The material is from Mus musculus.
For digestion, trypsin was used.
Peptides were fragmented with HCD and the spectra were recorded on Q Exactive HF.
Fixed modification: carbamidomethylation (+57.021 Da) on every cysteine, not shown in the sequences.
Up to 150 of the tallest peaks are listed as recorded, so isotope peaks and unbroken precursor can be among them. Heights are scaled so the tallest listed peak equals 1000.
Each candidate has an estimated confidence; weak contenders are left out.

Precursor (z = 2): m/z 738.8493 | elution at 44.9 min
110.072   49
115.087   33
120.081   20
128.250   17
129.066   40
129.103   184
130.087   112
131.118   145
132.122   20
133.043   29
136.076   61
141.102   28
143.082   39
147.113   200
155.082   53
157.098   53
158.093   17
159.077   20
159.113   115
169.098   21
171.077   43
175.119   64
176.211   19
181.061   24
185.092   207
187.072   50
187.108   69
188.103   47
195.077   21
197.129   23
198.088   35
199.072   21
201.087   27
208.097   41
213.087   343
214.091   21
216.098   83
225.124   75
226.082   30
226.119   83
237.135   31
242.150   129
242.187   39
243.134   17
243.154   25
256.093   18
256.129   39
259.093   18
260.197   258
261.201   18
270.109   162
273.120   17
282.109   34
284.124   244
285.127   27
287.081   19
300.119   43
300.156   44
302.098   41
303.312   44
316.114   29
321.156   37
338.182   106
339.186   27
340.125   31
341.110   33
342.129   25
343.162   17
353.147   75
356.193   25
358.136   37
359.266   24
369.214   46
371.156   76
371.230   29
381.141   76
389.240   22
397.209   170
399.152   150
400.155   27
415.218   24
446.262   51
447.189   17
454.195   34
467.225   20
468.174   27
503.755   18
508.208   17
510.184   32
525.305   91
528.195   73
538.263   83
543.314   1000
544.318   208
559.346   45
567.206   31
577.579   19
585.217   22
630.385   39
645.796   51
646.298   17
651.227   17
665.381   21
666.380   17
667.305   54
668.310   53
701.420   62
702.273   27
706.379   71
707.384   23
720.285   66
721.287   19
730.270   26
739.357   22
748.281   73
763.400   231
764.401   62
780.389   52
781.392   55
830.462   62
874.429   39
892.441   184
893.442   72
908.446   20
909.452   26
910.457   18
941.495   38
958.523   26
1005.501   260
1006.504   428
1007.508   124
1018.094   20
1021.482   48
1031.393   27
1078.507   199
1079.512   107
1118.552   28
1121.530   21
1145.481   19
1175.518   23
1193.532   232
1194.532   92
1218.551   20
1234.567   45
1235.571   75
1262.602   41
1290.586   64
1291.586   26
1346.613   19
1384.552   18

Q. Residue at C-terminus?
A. K, lysine.

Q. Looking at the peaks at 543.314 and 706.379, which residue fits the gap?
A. The separation is 163.065, consistent with tyrosine (Y) at residue mass 163.063.

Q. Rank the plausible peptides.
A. {"VSPDGEEGYPGELK": "99%"}

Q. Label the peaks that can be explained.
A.
129.103  y1-H2O
130.087  y1-NH3
136.076  Y immonium
147.113  y1
159.113  a2
169.098  b2-H2O
187.108  b2
242.187  y2-H2O
260.197  y2
261.201  y2 M+1
270.109  PDG internal
282.109  SPD-H2O internal
284.124  PGE internal
285.127  PGE internal M+1
300.119  SPD internal
300.156  GEL internal
302.098  DGE internal
316.114  GEE internal
371.230  y3-H2O
389.240  y3
397.209  PGEL internal
399.152  PDGE internal
400.155  PDGE internal M+1
446.262  y4
447.189  EGYP internal
525.305  y5-H2O
528.195  PDGEE internal
543.314  y5
544.318  y5 M+1
585.217  PDGEEG internal
645.796  y12 2+
646.298  y12 2+ M+1
706.379  y6
707.384  y6 M+1
763.400  y7
764.401  y7 M+1
874.429  y8-H2O
892.441  y8
893.442  y8 M+1
1021.482  y9
1078.507  y10
1079.512  y10 M+1
1175.518  y11-H2O
1193.532  y11
1194.532  y11 M+1
1290.586  y12
1291.586  y12 M+1
Further peaks fit a co-eluting peptide: LQNDPQLEAEYR [z=2] - y1 175.119, b2 242.150, y2 338.182, b3 356.193, y3 467.225, y4 538.263, y5 667.305, y6 780.389, y7 908.446, y8 1005.501, y10 1234.567